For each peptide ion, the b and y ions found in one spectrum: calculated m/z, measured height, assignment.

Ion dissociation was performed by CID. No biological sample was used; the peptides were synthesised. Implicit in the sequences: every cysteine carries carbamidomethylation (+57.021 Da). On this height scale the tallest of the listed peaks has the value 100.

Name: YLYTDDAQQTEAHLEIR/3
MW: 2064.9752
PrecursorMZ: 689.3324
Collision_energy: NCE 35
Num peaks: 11
277.155 20 b2
288.203 4 y2
440.218 7 b3
541.266 2 b4
648.339 4 y11(2+)
656.293 2 b5
705.852 9 y12(2+)
763.366 15 y13(2+)
813.890 41 y14(2+)
895.421 100 y15(2+)
951.963 11 y16(2+)

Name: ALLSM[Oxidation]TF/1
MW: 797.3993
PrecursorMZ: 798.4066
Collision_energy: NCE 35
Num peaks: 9
267.134 1 y2
298.213 4 b3
385.245 3 b4
414.169 27 y3
501.201 63 y4
532.280 72 b5
614.285 75 y5
633.328 100 b6
727.370 3 y6

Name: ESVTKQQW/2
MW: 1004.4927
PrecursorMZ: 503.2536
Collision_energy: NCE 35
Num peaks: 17
205.097 100 y1
217.082 6 b2
316.150 24 b3
333.156 23 y2
337.179 8 b6(2+)
345.682 5 y5(2+)
395.216 29 y6(2+)
401.209 5 b7(2+)
417.198 6 b4
438.732 5 y7(2+)
461.214 34 y3
545.293 3 b5
589.309 84 y4
673.352 29 b6
690.357 94 y5
789.425 19 y6
801.410 44 b7

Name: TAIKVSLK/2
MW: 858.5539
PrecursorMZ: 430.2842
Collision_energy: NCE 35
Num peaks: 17
147.113 16 y1
173.092 65 b2
260.197 6 y2
286.176 9 b3
300.689 1 b6(2+)
344.242 59 y6(2+)
347.229 14 y3
357.231 3 b7(2+)
379.760 35 y7(2+)
414.271 6 b4
446.297 38 y4
513.340 11 b5
574.392 67 y5
600.372 8 b6
687.476 100 y6
713.456 23 b7
758.513 4 y7

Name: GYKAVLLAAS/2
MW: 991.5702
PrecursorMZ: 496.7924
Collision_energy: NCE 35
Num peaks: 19
177.087 4 y2
248.124 7 y3
349.187 2 b3
361.208 10 y4
373.234 2 b7(2+)
386.750 1 y8(2+)
408.753 18 b8(2+)
420.224 3 b4
444.271 100 b9(2+)
468.282 4 y9(2+)
474.292 17 y5
519.293 18 b5
573.361 21 y6
632.377 14 b6
644.398 4 y7
745.461 30 b7
772.493 2 y8
816.498 22 b8
887.535 7 b9

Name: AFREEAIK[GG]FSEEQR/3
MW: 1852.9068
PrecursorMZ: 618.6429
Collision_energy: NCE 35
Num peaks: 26
303.178 12 y2
352.672 1 b6(2+)
375.214 6 b3
398.185 6 y6(2+)
409.214 1 b7(2+)
432.220 12 y3
504.257 3 b4
519.254 57 y7(2+)
530.283 48 b8(2+)
561.263 20 y4
575.796 13 y8(2+)
603.817 13 b9(2+)
611.315 3 y9(2+)
633.299 12 b5
647.333 4 b10(2+)
648.295 62 y5
704.336 27 b6
711.854 2 b11(2+)
740.357 3 y11(2+)
776.376 7 b12(2+)
795.363 90 y6
817.420 100 b7
818.408 36 y12(2+)
840.405 5 b13(2+)
1037.501 7 y7
1059.558 5 b8